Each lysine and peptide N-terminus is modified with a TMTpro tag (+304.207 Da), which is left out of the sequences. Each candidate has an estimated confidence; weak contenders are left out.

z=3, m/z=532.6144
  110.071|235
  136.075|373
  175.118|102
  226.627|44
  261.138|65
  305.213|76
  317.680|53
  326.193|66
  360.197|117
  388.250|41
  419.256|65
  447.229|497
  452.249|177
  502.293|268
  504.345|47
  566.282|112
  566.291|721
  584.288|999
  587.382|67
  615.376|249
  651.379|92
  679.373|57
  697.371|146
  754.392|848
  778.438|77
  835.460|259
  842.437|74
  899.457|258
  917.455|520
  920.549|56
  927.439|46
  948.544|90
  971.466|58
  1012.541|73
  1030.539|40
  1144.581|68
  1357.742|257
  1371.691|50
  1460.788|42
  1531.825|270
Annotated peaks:
- 175.118: y1
- 360.197: y3
- 447.229: y4
- 584.288: y5
- 697.371: y6
- 754.392: y7
- 917.455: y8
- 1030.539: y9
- 1144.581: y10
- 452.249: b1
- 566.291: b2
- 679.373: b3
- 842.437: b4
- 899.457: b5
- 1012.541: b6
- 566.282: y5-H2O
- 502.293: b2-CH4SO
- 615.376: b3-CH4SO
- 778.438: b4-CH4SO
- 835.460: b5-CH4SO
- 948.544: b6-CH4SO
- 651.379: a3
- 110.071: Imm-H
- 136.075: Imm-Y
- 305.213: intact tag
Rank 1: M[Oxidation]NLYGIHSGQR 99%
Modifications: oxidation on M1 | Monoisotopic mass: 1594.8211 Da | Precursor mass error: +0.2 ppm | Cleavages seen: 9 of 10 | Residues the ladder does not order: G9-Q10

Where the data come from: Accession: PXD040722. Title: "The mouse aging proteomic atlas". This sample is of Mus musculus origin. Recorded for this sample: strain: C57BL/6J; genotype: wild type; mixed in run: ages 6, 15, 24 and 30 months. Peptides were produced with trypsin as the protease. Acquisition was done on Orbitrap Fusion Lumos.